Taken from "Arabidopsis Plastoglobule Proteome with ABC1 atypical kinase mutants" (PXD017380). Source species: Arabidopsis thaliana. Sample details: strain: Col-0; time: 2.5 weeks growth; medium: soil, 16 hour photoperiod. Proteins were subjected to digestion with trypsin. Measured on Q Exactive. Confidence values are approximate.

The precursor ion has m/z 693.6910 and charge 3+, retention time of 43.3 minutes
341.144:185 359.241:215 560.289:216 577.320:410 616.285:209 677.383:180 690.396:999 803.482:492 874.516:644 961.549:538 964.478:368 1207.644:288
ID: GSPNEFAGIGSTSALLW(+31.99)LAR
Conf.: 40%
Runners-up: something else [60%]
Fragment matches:
359.241: y3
690.396: y5
803.482: y6
874.516: y7
961.549: y8
560.289: y4-NH3
341.144: internal PNE